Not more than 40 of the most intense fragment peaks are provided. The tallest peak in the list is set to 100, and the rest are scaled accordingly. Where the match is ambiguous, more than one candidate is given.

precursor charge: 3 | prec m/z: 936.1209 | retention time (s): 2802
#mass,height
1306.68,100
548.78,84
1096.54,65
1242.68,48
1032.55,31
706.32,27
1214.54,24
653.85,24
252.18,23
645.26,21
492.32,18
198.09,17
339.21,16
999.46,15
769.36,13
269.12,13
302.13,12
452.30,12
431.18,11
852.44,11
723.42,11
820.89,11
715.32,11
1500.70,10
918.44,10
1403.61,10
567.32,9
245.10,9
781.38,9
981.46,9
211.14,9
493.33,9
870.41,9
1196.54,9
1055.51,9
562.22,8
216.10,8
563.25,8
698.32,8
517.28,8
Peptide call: TAEEMK[Label:13C(6)15N(2)]ATESGAQSAPLPM[Oxidation]EGVDISPK[Label:13C(6)15N(2)], 99%
PTMs: a heavy SILAC label on K6, oxidation on M19 and a heavy SILAC label on K27
Mass error: +0.9 ppm
Explained intensity: 83%
Bond coverage: 15 of 26
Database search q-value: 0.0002
Source protein: Peptidyl-prolyl cis-trans isomerase FKBP4 (FKBP4, Q02790)
Residues: 2-28
Precursor neutral mass: 2805.341 Da
Order not fixed by the main ion series: T1-E3, K6-A7, S10-A12, Q13-S14, P16-L17, P18-E20, G21-V22, P26-K27
Ions assigned: {"y12": 1306.68, "y10^2+": 548.78, "y10": 1096.54, "y12-64": 1242.68, "y10-64": 1032.55, "b14-18^2+": 706.32, "b12": 1214.54, "y12^2+": 653.85, "y2": 252.18, "internal PM[Oxidation]EGVD": 645.26, "internal QS-18": 198.09, "y3": 339.21, "b9": 999.46, "b7": 769.36, "b3": 302.13, "y4": 452.30, "b4": 431.18, "y7": 723.42, "b14^2+": 715.32, "y5": 567.32, "internal PM[Oxidation]": 245.10, "internal PL": 211.14, "b8": 870.41, "b12-18": 1196.54, "b5": 562.22, "internal QS": 216.10, "b11-18^2+": 563.25}

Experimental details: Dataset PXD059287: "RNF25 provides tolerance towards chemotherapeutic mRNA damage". The material is from Homo sapiens. Enzyme: trypsin. These are HCD spectra acquired on Q Exactive Plus.